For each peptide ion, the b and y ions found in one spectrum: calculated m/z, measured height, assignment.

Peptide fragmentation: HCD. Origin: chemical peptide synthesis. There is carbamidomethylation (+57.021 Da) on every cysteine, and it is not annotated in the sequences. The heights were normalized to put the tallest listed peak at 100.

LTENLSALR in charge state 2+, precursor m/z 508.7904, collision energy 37
1) mz 175.119; rel_int 48.0; label y1
2) mz 215.139; rel_int 30.0; label b2
3) mz 288.203; rel_int 13.0; label y2
4) mz 344.182; rel_int 1.0; label b3
5) mz 359.240; rel_int 29.0; label y3
6) mz 446.272; rel_int 100.0; label y4
7) mz 458.225; rel_int 5.0; label b4
8) mz 559.356; rel_int 42.0; label y5
9) mz 571.309; rel_int 1.0; label b5
10) mz 673.399; rel_int 77.0; label y6
11) mz 802.442; rel_int 90.0; label y7
12) mz 903.489; rel_int 47.0; label y8

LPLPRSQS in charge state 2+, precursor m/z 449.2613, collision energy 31
1) mz 211.144; rel_int 23.0; label b2
2) mz 287.651; rel_int 1.0; label y5(2+)
3) mz 344.193; rel_int 2.0; label y6(2+)
4) mz 392.719; rel_int 9.0; label y7(2+)
5) mz 574.294; rel_int 68.0; label y5
6) mz 687.378; rel_int 100.0; label y6
7) mz 784.431; rel_int 19.0; label y7

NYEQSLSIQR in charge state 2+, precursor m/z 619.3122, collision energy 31
1) mz 175.119; rel_int 13.0; label y1
2) mz 278.114; rel_int 40.0; label b2
3) mz 303.178; rel_int 13.0; label y2
4) mz 407.156; rel_int 28.0; label b3
5) mz 416.262; rel_int 12.0; label y3
6) mz 503.294; rel_int 47.0; label y4
7) mz 535.215; rel_int 2.0; label b4
8) mz 616.378; rel_int 25.0; label y5
9) mz 622.247; rel_int 2.0; label b5
10) mz 703.410; rel_int 67.0; label y6
11) mz 831.468; rel_int 77.0; label y7
12) mz 960.511; rel_int 100.0; label y8
13) mz 1123.574; rel_int 2.0; label y9

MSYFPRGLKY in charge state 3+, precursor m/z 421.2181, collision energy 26
1) mz 182.081; rel_int 9.0; label y1
2) mz 219.080; rel_int 8.0; label b2
3) mz 310.176; rel_int 4.0; label y2
4) mz 367.221; rel_int 9.0; label y6(2+)
5) mz 440.756; rel_int 23.0; label y7(2+)
6) mz 522.287; rel_int 29.0; label y8(2+)
7) mz 565.803; rel_int 100.0; label y9(2+)
8) mz 733.436; rel_int 35.0; label y6
9) mz 880.504; rel_int 17.0; label y7

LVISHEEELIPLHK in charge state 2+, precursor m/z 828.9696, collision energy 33
1) mz 147.113; rel_int 7.0; label y1
2) mz 213.160; rel_int 35.0; label b2
3) mz 284.172; rel_int 51.0; label y2
4) mz 326.244; rel_int 5.0; label b3
5) mz 397.256; rel_int 6.0; label y3
6) mz 413.276; rel_int 3.0; label b4
7) mz 494.309; rel_int 100.0; label y4
8) mz 525.777; rel_int 2.0; label b9(2+)
9) mz 550.335; rel_int 6.0; label b5
10) mz 582.319; rel_int 2.0; label b10(2+)
11) mz 607.393; rel_int 9.0; label y5
12) mz 622.835; rel_int 18.0; label y10(2+)
13) mz 666.351; rel_int 16.0; label y11(2+)
14) mz 679.377; rel_int 11.0; label b6
15) mz 720.477; rel_int 5.0; label y6
16) mz 722.893; rel_int 15.0; label y12(2+)
17) mz 755.917; rel_int 3.0; label b13(2+)
18) mz 772.428; rel_int 3.0; label y13(2+)
19) mz 808.420; rel_int 9.0; label b7
20) mz 849.519; rel_int 4.0; label y7
21) mz 937.463; rel_int 26.0; label b8
22) mz 978.562; rel_int 9.0; label y8
23) mz 1050.547; rel_int 35.0; label b9
24) mz 1107.604; rel_int 14.0; label y9
25) mz 1163.631; rel_int 26.0; label b10
26) mz 1244.663; rel_int 7.0; label y10
27) mz 1260.683; rel_int 2.0; label b11
28) mz 1331.695; rel_int 10.0; label y11
29) mz 1373.767; rel_int 5.0; label b12
30) mz 1444.779; rel_int 4.0; label y12

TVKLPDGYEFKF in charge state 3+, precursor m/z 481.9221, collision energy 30
1) mz 166.086; rel_int 40.0; label y1
2) mz 201.123; rel_int 76.0; label b2
3) mz 270.181; rel_int 23.0; label b5(2+)
4) mz 294.181; rel_int 100.0; label y2
5) mz 327.695; rel_int 8.0; label b6(2+)
6) mz 329.218; rel_int 19.0; label b3
7) mz 356.205; rel_int 4.0; label b7(2+)
8) mz 367.181; rel_int 16.0; label y5(2+)
9) mz 441.250; rel_int 86.0; label y3
10) mz 442.302; rel_int 74.0; label b4
11) mz 501.732; rel_int 37.0; label y8(2+)
12) mz 539.355; rel_int 3.0; label b5
13) mz 558.274; rel_int 7.0; label y9(2+)
14) mz 570.292; rel_int 93.0; label y4
15) mz 622.322; rel_int 60.0; label y10(2+)
16) mz 639.840; rel_int 3.0; label b11(2+)
17) mz 654.382; rel_int 8.0; label b6
18) mz 671.856; rel_int 8.0; label y11(2+)
19) mz 711.404; rel_int 40.0; label b7
20) mz 733.356; rel_int 14.0; label y5
21) mz 790.377; rel_int 34.0; label y6
22) mz 874.467; rel_int 6.0; label b8
23) mz 905.404; rel_int 17.0; label y7
24) mz 1002.457; rel_int 79.0; label y8
25) mz 1115.541; rel_int 16.0; label y9

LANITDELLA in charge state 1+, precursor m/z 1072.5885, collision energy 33
1) mz 185.128; rel_int 13.0; label b2
2) mz 203.139; rel_int 3.0; label y2
3) mz 299.171; rel_int 100.0; label b3
4) mz 412.255; rel_int 35.0; label b4
5) mz 513.303; rel_int 16.0; label b5
6) mz 628.330; rel_int 15.0; label b6
7) mz 757.373; rel_int 55.0; label b7
8) mz 870.457; rel_int 32.0; label b8
9) mz 983.541; rel_int 10.0; label b9

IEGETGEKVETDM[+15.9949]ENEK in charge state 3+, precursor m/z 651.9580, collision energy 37
1) mz 147.113; rel_int 40.0; label y1
2) mz 243.134; rel_int 100.0; label b2
3) mz 260.124; rel_int 5.0; label y4(2+)
4) mz 276.155; rel_int 30.0; label y2
5) mz 300.155; rel_int 20.0; label b3
6) mz 390.198; rel_int 53.0; label y3
7) mz 519.241; rel_int 25.0; label y4
8) mz 619.782; rel_int 15.0; label y10(2+)
9) mz 666.276; rel_int 31.0; label y5
10) mz 712.814; rel_int 8.0; label y12(2+)
11) mz 716.310; rel_int 2.0; label b7
12) mz 718.316; rel_int 5.0; label b13(2+)
13) mz 763.338; rel_int 19.0; label y13(2+)
14) mz 781.303; rel_int 15.0; label y6
15) mz 827.859; rel_int 2.0; label y14(2+)
16) mz 856.370; rel_int 28.0; label y15(2+)
17) mz 882.351; rel_int 31.0; label y7
18) mz 920.891; rel_int 15.0; label y16(2+)
19) mz 1011.394; rel_int 43.0; label y8
20) mz 1110.462; rel_int 33.0; label y9
21) mz 1238.557; rel_int 10.0; label y10
22) mz 1367.599; rel_int 3.0; label y11
23) mz 1424.621; rel_int 4.0; label y12

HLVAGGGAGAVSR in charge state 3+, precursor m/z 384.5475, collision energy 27
1) mz 175.119; rel_int 9.0; label y1
2) mz 181.113; rel_int 4.0; label y3(2+)
3) mz 216.632; rel_int 3.0; label y4(2+)
4) mz 239.642; rel_int 2.0; label b5(2+)
5) mz 251.150; rel_int 12.0; label b2
6) mz 262.151; rel_int 26.0; label y2
7) mz 268.153; rel_int 11.0; label b6(2+)
8) mz 280.661; rel_int 2.0; label y6(2+)
9) mz 296.664; rel_int 6.0; label b7(2+)
10) mz 332.182; rel_int 5.0; label b8(2+)
11) mz 350.219; rel_int 7.0; label b3
12) mz 360.693; rel_int 2.0; label b9(2+)
13) mz 361.219; rel_int 57.0; label y3
14) mz 421.256; rel_int 6.0; label b4
15) mz 432.257; rel_int 23.0; label y4
16) mz 478.277; rel_int 10.0; label b5
17) mz 489.278; rel_int 100.0; label y5
18) mz 535.299; rel_int 14.0; label b6
19) mz 560.315; rel_int 8.0; label y6
20) mz 592.320; rel_int 77.0; label b7
21) mz 617.337; rel_int 3.0; label y7
22) mz 663.357; rel_int 7.0; label b8
23) mz 720.379; rel_int 15.0; label b9
24) mz 791.416; rel_int 4.0; label b10

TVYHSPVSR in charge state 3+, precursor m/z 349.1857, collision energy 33
1) mz 175.119; rel_int 48.0; label y1
2) mz 201.123; rel_int 8.0; label b2
3) mz 229.640; rel_int 7.0; label y4(2+)
4) mz 262.151; rel_int 13.0; label y2
5) mz 341.685; rel_int 22.0; label y6(2+)
6) mz 361.219; rel_int 12.0; label y3
7) mz 423.217; rel_int 5.0; label y7(2+)
8) mz 458.272; rel_int 77.0; label y4
9) mz 545.304; rel_int 100.0; label y5
10) mz 682.363; rel_int 19.0; label y6